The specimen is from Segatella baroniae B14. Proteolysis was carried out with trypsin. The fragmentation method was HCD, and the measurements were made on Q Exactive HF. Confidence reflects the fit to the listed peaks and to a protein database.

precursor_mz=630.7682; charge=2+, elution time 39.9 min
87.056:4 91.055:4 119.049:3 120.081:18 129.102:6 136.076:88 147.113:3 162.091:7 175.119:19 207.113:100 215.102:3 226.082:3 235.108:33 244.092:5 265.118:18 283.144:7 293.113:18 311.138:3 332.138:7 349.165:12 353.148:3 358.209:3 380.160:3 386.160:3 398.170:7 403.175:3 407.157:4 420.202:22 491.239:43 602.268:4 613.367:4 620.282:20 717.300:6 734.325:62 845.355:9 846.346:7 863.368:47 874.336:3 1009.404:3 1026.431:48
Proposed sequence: SFYENEAAC(pam)R (fairly high, 90%)
Modified residues: propionamide on C9
Chemical formula: C53H77N15O19S
Explained intensity: 94%
Cleavages seen: 8 of 9
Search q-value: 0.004
From protein: Endopeptidase PepO (pepO, D8DYM9)
Location: 426-435
Species: Segatella baroniae
Precursor neutral mass: 1259.522 Da
Fragment ions:
87.056 → imm N
120.081 → imm F
136.076 → imm Y
175.119 → y1
207.113 → a2
226.082 → EN-18 internal
235.108 → b2
244.092 → EN internal
265.118 → YE-28 internal
283.144 → FY-28 internal
293.113 → YE internal
311.138 → FY internal
332.138 → y2-17
349.165 → y2
380.160 → b3-18
398.170 → b3
403.175 → y3-17
407.157 → YEN internal
420.202 → y3
491.239 → y4
602.268 → y5-18
620.282 → y5
717.300 → y6-17
734.325 → y6
845.355 → y7-18
846.346 → y7-17
863.368 → y7
1009.404 → y8-17
1026.431 → y8